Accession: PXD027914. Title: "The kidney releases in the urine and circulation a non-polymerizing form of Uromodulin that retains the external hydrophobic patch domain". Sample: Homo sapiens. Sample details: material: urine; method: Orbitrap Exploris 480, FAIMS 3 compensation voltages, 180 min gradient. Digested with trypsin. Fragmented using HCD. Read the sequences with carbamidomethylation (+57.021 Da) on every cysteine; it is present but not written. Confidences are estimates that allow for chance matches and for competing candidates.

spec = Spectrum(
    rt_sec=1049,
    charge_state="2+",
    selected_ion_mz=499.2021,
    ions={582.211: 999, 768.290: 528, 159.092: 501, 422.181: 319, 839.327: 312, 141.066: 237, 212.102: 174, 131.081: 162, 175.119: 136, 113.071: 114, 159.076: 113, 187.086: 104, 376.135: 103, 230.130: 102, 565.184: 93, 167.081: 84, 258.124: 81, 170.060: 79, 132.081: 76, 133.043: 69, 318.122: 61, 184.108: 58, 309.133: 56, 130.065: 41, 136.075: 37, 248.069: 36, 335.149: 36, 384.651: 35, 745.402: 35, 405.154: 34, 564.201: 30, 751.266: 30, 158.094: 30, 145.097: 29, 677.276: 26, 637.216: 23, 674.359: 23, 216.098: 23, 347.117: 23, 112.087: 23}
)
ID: GTAWCSCR
Posterior probability: 99%
PTMs: only the fixed ones | Chemical formula: C39H60N14O13S2 | Calculated monoisotopic mass: 996.3906 Da | Precursor mass error: -0.9 ppm | Bonds covered: 6 of 7 | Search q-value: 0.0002 | Precursor neutral mass: 996.390 Da
Fragment matches:
112.087	imm. R-NH3
131.081	a2
133.043	imm. C(cam)
141.066	b2-H2O
158.094	y1-NH3
159.076	b2
159.092	imm. W
175.119	y1
212.102	b3-H2O
230.130	AW-CO internal
248.069	CS internal
258.124	AW internal
318.122	y2-NH3
335.149	y2
347.117	WC internal
376.135	y5-NH3²⁺
384.651	y5²⁺
405.154	y3-NH3
422.181	y3
564.201	y4-H2O
565.184	y4-NH3
582.211	y4
751.266	y5-NH3
768.290	y5
839.327	y6